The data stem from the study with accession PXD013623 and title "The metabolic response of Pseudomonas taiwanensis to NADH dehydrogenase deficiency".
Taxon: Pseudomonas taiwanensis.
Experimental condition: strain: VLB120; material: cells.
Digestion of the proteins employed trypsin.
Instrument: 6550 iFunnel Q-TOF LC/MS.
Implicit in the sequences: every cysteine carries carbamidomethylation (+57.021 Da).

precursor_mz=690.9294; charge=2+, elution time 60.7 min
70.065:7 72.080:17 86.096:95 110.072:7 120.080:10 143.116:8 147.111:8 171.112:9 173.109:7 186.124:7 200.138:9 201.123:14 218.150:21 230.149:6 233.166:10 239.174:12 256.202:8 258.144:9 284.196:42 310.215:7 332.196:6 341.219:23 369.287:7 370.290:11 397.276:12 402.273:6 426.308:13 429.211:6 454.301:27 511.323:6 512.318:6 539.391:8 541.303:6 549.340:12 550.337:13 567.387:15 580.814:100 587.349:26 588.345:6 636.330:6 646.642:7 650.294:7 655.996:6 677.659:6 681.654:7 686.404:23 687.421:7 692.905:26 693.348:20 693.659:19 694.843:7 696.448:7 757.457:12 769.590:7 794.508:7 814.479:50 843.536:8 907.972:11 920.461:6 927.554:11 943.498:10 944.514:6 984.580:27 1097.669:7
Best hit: LGILGLGAVGQAIAK, probability 99%
Mods: none | Elemental formula: C63H113N17O17 | Explained intensity: 53% | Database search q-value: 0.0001 | Source protein: 2-hydroxyacid dehydrogenase (HU747_17180, A0ABR6VBP4) | Position in protein: 144-158 | Measured neutral mass: 1379.844 Da
Interpreted peaks:
* 72.08 = imm V
* 86.10 = imm L/I
* 143.12 = a2
* 147.11 = y1
* 171.11 = b2
* 200.14 = y2-H2O
* 201.12 = y2-NH3
* 218.15 = y2
* 256.20 = a3
* 284.20 = b3
* 341.22 = int(GILG)
* 369.29 = a4
* 397.28 = b4
* 402.27 = y4
* 426.31 = a5
* 454.30 = b5
* 539.39 = a6
* 549.34 = y12++
* 567.39 = b6
* 587.35 = y6
* 757.46 = y8
* 794.51 = b9
* 814.48 = y9
* 927.55 = y10
* 984.58 = y11
* 1097.67 = y12